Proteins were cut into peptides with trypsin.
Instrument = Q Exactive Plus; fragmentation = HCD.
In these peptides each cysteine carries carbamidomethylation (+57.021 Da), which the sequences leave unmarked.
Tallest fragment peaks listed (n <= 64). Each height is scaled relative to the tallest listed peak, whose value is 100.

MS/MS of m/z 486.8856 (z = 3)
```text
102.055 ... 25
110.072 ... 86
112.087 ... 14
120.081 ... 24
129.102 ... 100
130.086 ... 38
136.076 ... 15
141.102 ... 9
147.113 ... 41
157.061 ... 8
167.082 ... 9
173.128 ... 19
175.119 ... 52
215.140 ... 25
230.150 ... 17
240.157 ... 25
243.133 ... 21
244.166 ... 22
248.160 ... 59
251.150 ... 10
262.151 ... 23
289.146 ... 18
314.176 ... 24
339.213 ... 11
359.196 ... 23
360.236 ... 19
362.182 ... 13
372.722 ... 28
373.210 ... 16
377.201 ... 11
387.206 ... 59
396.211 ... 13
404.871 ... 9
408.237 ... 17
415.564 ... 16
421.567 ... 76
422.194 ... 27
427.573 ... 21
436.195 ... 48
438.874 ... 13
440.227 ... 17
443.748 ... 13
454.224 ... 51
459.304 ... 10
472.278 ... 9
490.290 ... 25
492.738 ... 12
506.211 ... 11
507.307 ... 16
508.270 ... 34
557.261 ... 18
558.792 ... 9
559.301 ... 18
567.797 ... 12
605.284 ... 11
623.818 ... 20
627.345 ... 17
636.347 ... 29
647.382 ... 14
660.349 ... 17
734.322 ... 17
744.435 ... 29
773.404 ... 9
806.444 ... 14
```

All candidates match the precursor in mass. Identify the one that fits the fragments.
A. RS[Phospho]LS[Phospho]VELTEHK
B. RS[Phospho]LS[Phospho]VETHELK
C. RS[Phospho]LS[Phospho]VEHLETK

Choose C, RS[Phospho]LS[Phospho]VEHLETK. Matching b and y ions: 3 for A, 3 for B and 6 for C.

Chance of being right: 99%
Fragment annotation: 102.055 [immonium E], 110.072 [immonium H], 112.087 [immonium R-17], 129.102 [y1-18], 130.086 [y1-17], 147.113 [y1], 230.150 [y2-18], 248.160 [y2], 314.176 [y5^2+], 339.213 [b3-98], 359.196 [y3-18], 377.201 [y3], 436.195 [b7-98^2+], 454.224 [parent-98^3+], 472.278 [y4-18], 490.290 [y4], 492.738 [b8-98^2+], 506.211 [b4-98], 557.261 [b9-98^2+], 605.284 [b5-98], 627.345 [y5], 734.322 [b6-98]